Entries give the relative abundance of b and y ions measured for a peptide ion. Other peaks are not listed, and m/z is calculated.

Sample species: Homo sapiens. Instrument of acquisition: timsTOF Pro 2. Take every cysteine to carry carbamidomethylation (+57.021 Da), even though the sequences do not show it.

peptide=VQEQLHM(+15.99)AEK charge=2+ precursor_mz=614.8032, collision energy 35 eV
347.193   38.6% y3
357.177   52.3% b3
485.235   48.5% b4
494.228   100.0% y4
631.287   17.4% y5
744.371   36.4% y6
872.429   30.3% y7
882.414   40.9% b7
953.451   43.9% b8
1001.472   16.7% y8
1082.494   56.8% b9
1129.531   40.9% y9

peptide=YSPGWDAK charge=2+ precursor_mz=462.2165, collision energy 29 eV
251.103   92.0% b2
333.177   38.4% y3
519.256   39.1% y4
576.278   56.9% y5
673.330   76.8% y6
760.362   100.0% y7

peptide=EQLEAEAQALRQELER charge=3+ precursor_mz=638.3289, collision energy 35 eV
258.108   32.7% b2
371.193   36.8% b3
415.728   52.5% y6^2+
500.235   35.0% b4
571.817   33.6% y9^2+
607.336   31.4% y10^2+
620.320   33.2% b11^2+
671.857   43.0% y11^2+
674.347   35.0% y5
700.315   22.9% b6
707.376   100.0% y12^2+
771.897   63.7% y13^2+
828.439   79.4% y14^2+
830.448   20.6% y6
892.469   77.1% y15^2+
899.411   25.1% b8
1083.532   17.9% b10
1239.633   16.6% b11

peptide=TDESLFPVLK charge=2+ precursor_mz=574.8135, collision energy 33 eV
260.197   52.7% y2
456.318   100.0% y4
603.386   72.1% y5
693.309   16.3% b6
716.471   24.0% y6
803.503   59.7% y7
889.430   55.8% b8
932.545   52.0% y8
1002.514   51.2% b9
1047.572   39.5% y9

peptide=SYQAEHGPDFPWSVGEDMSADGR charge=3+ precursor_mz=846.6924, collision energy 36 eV
232.140   26.0% y2
318.642   33.2% y6^2+
347.167   28.8% y3
379.161   24.8% b3
418.204   26.4% y4
469.188   23.2% y9^2+
493.204   22.4% b9^2+
505.237   33.6% y5
518.722   23.2% y10^2+
562.238   39.2% y11^2+
566.738   24.8% b10^2+
615.265   43.2% b11^2+
636.277   16.4% y6
655.278   38.0% y12^2+
703.804   20.8% y13^2+
708.304   31.6% b12^2+
716.300   18.0% b6
751.304   77.2% y7
751.820   48.0% b13^2+
773.321   19.2% b7
777.338   30.0% y14^2+
801.355   31.6% b14^2+
829.865   18.8% b15^2+
880.346   26.0% y8
883.378   24.4% y16^2+
894.387   46.8% b16^2+
937.368   100.0% y9
951.900   31.6% b17^2+
980.418   27.2% y18^2+
985.401   23.6% b9
1017.420   31.2% b18^2+
1036.436   33.2% y10
1060.936   37.6% b19^2+
1080.458   33.6% y20^2+
1096.455   32.0% b20^2+
1123.468   19.2% y11
1132.469   34.8% b10
1144.487   28.0% y21^2+
1309.548   18.0% y12
1406.600   20.8% y13
1415.601   12.8% b12
1502.634   8.4% b13
1601.702   27.2% b14

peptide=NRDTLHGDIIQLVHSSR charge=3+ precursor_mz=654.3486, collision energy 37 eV
369.188   14.1% b6^2+
386.178   60.5% b3
397.699   45.8% b7^2+
486.242   39.4% y4
487.226   38.7% b4
511.754   56.3% b9^2+
585.310   43.7% y5
600.310   55.6% b5
632.326   100.0% b11^2+
688.868   52.8% b12^2+
698.394   47.2% y6
794.390   30.3% b7
806.931   48.6% b14^2+
826.453   33.1% y7
939.537   33.1% y8
1167.648   43.0% y10

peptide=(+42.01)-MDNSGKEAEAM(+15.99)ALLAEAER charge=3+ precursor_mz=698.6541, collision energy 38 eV
490.160   32.3% b4
502.703   100.0% b9^2+
504.241   43.9% y4
575.278   39.4% y5
611.739   57.4% b11^2+
675.277   46.5% b6
688.362   51.6% y6
795.861   89.0% b15^2+
801.446   36.8% y7
872.484   65.8% y8
875.356   38.1% b8
1075.436   36.1% b10
1222.471   23.2% b11
1293.509   24.5% b12

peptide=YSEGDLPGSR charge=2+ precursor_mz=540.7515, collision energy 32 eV
251.103   15.9% b2
319.172   30.0% y3
416.225   42.3% y4
529.309   57.3% y5
552.194   19.8% b5
644.336   30.8% y6
665.278   18.1% b6
701.358   100.0% y7
830.400   51.1% y8
917.432   62.5% y9

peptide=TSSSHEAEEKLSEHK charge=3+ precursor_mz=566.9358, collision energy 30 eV
500.246   94.4% y4
600.299   77.8% y10^2+
613.330   68.9% y5
629.253   72.2% b6
700.290   67.8% b7
708.318   100.0% b13^2+
755.860   71.1% y13^2+
829.332   71.1% b8
958.375   64.5% b9

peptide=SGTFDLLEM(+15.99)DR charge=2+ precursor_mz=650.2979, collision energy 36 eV
246.108   46.5% b3
290.146   39.5% y2
393.177   40.0% b4
508.204   41.1% b5
566.224   100.0% y4
621.288   40.0% b6
679.308   58.4% y5
734.372   45.4% b7
792.392   54.1% y6
907.419   41.1% y7
1010.450   32.4% b9
1054.487   14.6% y8

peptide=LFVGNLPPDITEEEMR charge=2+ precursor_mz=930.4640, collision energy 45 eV
261.160   38.0% b2
435.202   18.8% y3
531.293   57.3% b5
564.245   18.8% y4
644.377   49.8% b6
693.287   51.8% y5
741.429   10.2% b7
794.335   33.7% y6
838.482   16.9% b8
907.419   23.9% y7
1022.446   19.6% y8
1066.593   16.9% b10
1119.499   29.0% y9
1216.551   100.0% y10
1329.635   49.0% y11
1443.678   17.7% y12
1500.700   28.2% y13
1599.768   28.2% y14

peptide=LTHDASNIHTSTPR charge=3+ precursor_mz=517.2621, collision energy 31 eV
349.683   42.4% y6^2+
460.251   42.4% y4
467.225   67.0% b4
495.244   46.8% b9^2+
506.762   37.9% y9^2+
542.281   41.9% y10^2+
561.299   21.2% y5
599.794   27.6% y11^2+
639.807   45.8% b12^2+
668.324   100.0% y12^2+
688.334   32.0% b13^2+
698.358   31.0% y6
718.847   49.8% y13^2+
739.337   18.7% b7
852.421   51.2% b8
1198.581   38.9% y11